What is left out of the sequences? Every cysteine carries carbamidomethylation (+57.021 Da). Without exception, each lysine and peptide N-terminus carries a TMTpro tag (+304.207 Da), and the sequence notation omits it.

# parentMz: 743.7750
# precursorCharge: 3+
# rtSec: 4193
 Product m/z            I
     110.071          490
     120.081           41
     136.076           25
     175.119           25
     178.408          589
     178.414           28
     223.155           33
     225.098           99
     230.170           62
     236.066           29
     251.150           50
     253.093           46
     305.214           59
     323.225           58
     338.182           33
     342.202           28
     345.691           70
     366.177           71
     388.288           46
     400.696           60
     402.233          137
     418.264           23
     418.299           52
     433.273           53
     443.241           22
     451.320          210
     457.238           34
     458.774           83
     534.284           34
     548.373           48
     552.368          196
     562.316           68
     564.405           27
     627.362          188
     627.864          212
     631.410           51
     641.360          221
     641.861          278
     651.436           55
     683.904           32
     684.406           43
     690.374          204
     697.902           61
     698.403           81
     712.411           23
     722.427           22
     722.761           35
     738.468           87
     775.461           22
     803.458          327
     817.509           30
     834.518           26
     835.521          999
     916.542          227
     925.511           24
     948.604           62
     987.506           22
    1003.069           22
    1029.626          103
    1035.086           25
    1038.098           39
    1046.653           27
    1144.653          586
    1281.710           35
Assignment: QEQLILDHLPSVTK
Chance of being right: 0.99
Theoretical neutral mass: 2228.3026 Da | Intensity explained: 68% | Cleavages seen: 13 of 13 | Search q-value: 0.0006 | Source protein: A-kinase anchor protein 9 (AKAP9, Q99996) | Observed mass: 2228.303 Da
Peak identities:
110.071: Imm-H
223.155: HL-CO internal
225.098: DH-CO internal
251.150: HL internal
253.093: DH internal
305.214: cleaved tag
342.202: ILD internal
366.177: LDH internal
418.264: y5^2
433.273: b1
451.320: y1
552.368: y2
562.316: b2
641.360: b8^2
641.861: b8^2 M+1
651.436: y3
690.374: b3
697.902: b9^2
698.403: b9^2 M+1
738.468: y4
775.461: a4
803.458: b4
817.509: y5-H2O
835.521: y5
916.542: b5
948.604: y6
1029.626: b6
1144.653: b7
1281.710: b8

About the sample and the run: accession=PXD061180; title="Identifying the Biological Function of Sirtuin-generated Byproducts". The analysed material came from Homo sapiens. Digestion protease: trypsin. Fragment spectra were generated by HCD and measured on Orbitrap Fusion Lumos.